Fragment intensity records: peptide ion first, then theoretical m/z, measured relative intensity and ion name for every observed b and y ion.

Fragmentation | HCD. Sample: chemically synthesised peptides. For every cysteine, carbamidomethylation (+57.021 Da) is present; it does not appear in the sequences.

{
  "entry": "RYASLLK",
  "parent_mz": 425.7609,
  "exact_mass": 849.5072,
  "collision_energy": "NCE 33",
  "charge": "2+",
  "msms": [[147.1128, 49, "y1"], [239.6241, 1, "b4++"], [260.1969, 14, "y2"], [320.1717, 2, "b2"], [391.2088, 5, "b3"], [478.2408, 50, "b4"], [531.3501, 1, "y5"], [591.3250, 100, "b5"], [694.4134, 2, "y6"], [704.4090, 28, "b6"]]
}

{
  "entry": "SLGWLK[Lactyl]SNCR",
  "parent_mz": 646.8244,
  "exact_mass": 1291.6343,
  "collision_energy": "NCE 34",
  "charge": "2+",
  "msms": [[175.1190, 100, "y1"], [201.1234, 68, "b2"], [258.1448, 40, "b3"], [444.2242, 27, "b4"], [557.3082, 10, "b5"], [1092.5255, 56, "y8"]]
}

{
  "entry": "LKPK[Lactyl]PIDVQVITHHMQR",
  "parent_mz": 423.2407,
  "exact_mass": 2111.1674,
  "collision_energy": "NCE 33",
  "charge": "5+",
  "msms": [[175.1190, 46, "y1"], [242.1863, 19, "b2"], [270.1812, 32, "b4++"], [286.1421, 16, "y4++"], [303.1775, 13, "y2"], [354.6716, 47, "y5++"], [405.1954, 59, "y6++"], [434.2180, 51, "y3"], [461.7374, 35, "y7++"], [482.2973, 8, "b8++"], [511.2716, 41, "y8++"], [539.3552, 19, "b4"], [571.2769, 100, "y4"], [624.3367, 19, "y15+++"], [682.3486, 5, "y11++"], [708.3358, 33, "y5"], [809.3835, 42, "y6"], [864.5189, 45, "b7"], [922.4676, 10, "y7"]]
}

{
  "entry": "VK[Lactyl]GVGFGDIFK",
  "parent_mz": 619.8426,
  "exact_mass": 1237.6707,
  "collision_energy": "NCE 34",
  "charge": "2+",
  "msms": [[147.1128, 18, "y1"], [294.1812, 27, "y2"], [300.1918, 31, "b2"], [330.6894, 2, "b6++"], [357.2133, 41, "b3"], [407.2653, 12, "y3"], [456.2816, 2, "b4"], [522.2922, 8, "y4"], [570.3084, 5, "y10++"], [579.3137, 13, "y5"], [660.3715, 2, "b6"], [726.3821, 9, "y6"], [783.4036, 51, "y7"], [882.4720, 16, "y8"], [939.4935, 100, "y9"], [1139.6095, 12, "y10"]]
}

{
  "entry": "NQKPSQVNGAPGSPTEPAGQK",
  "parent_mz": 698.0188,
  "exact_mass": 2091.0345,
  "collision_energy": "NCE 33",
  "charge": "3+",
  "msms": [[147.1128, 24, "y1"], [243.1088, 21, "b2"], [332.1928, 11, "y3"], [414.2165, 10, "y8++"], [448.7329, 21, "b8++"], [477.2436, 13, "b9++"], [500.2827, 62, "y5"], [534.7697, 33, "y11++"], [782.4155, 30, "b7"], [827.4258, 47, "y8"], [971.4792, 30, "y10"], [1024.5171, 25, "b10"], [1068.5320, 100, "y11"]]
}

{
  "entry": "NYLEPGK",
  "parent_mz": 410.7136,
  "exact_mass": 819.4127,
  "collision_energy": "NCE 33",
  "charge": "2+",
  "msms": [[147.1128, 19, "y1"], [204.1343, 21, "y2"], [278.1135, 4, "b2"], [301.1870, 100, "y3"], [391.1976, 2, "b3"], [430.2296, 11, "y4"], [543.3137, 9, "y5"], [706.3770, 2, "y6"]]
}

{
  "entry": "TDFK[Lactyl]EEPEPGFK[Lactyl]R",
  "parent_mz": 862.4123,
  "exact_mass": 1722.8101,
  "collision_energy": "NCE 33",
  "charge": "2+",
  "msms": [[175.1190, 10, "y1"], [217.0819, 8, "b2"], [364.1503, 2, "b3"], [375.2350, 5, "y2"], [564.2664, 8, "b4"], [579.3250, 3, "y4"], [675.2985, 4, "b11++"], [676.3777, 58, "y5"], [693.3090, 6, "b5"], [805.4203, 4, "y6"], [822.3516, 4, "b6"], [902.4730, 100, "y7"], [1031.5156, 30, "y8"], [1160.5582, 47, "y9"], [1360.6743, 10, "y10"], [1507.7427, 2, "y11"]]
}

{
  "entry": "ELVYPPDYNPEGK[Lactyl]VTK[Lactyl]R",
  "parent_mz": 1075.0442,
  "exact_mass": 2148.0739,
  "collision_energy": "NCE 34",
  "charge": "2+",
  "msms": [[175.1190, 100, "y1"], [243.1339, 49, "b2"], [342.2024, 18, "b3"], [602.3184, 15, "b5"], [774.3887, 18, "y12++"], [822.9150, 78, "y13++"], [887.9304, 72, "b15++"], [1058.5841, 60, "y8"], [1335.6903, 21, "y10"], [1547.7700, 21, "y12"], [1644.8228, 43, "y13"]]
}

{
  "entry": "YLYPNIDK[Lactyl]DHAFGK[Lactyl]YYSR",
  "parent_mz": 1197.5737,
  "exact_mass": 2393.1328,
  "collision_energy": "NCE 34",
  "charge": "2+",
  "msms": [[175.1190, 21, "y1"], [262.1510, 13, "y2"], [277.1547, 61, "b2"], [425.2143, 17, "y3"], [440.2180, 33, "b3"], [588.2776, 28, "y4"], [600.7935, 4, "y9++"], [651.3137, 5, "b5"], [658.3069, 3, "y10++"], [758.3650, 18, "y11++"], [788.3937, 11, "y5"], [815.8784, 15, "y12++"], [845.4152, 45, "y6"], [872.4205, 17, "y13++"], [929.4420, 15, "y14++"], [977.9683, 100, "y15++"], [992.4836, 65, "y7"], [1059.5000, 29, "y16++"], [1063.5208, 58, "y8"], [1110.5178, 9, "b17++"], [1200.5796, 94, "y9"], [1315.6066, 40, "y10"], [1402.6637, 5, "b11"], [1515.7227, 40, "y11"], [1630.7496, 38, "y12"], [1743.8336, 7, "y13"], [1857.8766, 8, "y14"], [1954.9293, 30, "y15"]]
}

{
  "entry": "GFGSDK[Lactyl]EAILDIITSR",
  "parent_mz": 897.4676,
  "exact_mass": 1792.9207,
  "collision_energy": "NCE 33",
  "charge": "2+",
  "msms": [[175.1190, 26, "y1"], [205.0972, 17, "b2"], [262.1186, 9, "b3"], [262.1510, 10, "y2"], [349.1506, 5, "b4"], [363.1987, 27, "y3"], [464.1776, 3, "b5"], [476.2827, 28, "y4"], [589.3668, 55, "y5"], [664.2937, 3, "b6"], [704.3937, 40, "y6"], [793.3363, 4, "b7"], [817.4778, 76, "y7"], [864.3734, 4, "b8"], [930.5618, 55, "y8"], [977.4575, 3, "b9"], [1001.5990, 100, "y9"], [1130.6416, 80, "y10"], [1205.5685, 2, "b11"], [1330.7577, 30, "y11"], [1445.7845, 16, "y12"], [1532.7843, 5, "b14"], [1532.8167, 5, "y13"], [1589.8381, 9, "y14"]]
}

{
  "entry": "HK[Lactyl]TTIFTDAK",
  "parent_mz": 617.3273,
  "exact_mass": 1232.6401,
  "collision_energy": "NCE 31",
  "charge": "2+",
  "msms": [[147.1128, 46, "y1"], [218.1499, 100, "y2"], [333.1768, 28, "y3"], [338.1823, 54, "b2"], [400.7187, 4, "b6++"], [434.2245, 5, "y4"], [439.2299, 5, "b3"], [540.2776, 6, "b4"], [548.7979, 4, "y9++"], [581.2930, 13, "y5"], [653.3617, 13, "b5"], [694.3770, 2, "y6"], [795.4247, 4, "y7"], [800.4301, 5, "b6"], [896.4724, 30, "y8"], [901.4778, 1, "b7"], [1016.5048, 11, "b8"], [1087.5419, 4, "b9"], [1096.5885, 12, "y9"]]
}

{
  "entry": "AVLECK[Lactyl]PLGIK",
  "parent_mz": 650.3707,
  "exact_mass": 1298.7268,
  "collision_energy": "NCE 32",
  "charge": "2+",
  "msms": [[147.1128, 28, "y1"], [171.1128, 100, "b2"], [260.1969, 6, "y2"], [284.1969, 17, "b3"], [317.2183, 14, "y3"], [413.2395, 3, "b4"], [430.3024, 2, "y4"], [435.7231, 3, "b7++"], [527.3552, 68, "y5"], [727.4713, 14, "y6"], [870.4390, 1, "b7"], [1040.5444, 2, "b9"], [1129.6285, 2, "y9"]]
}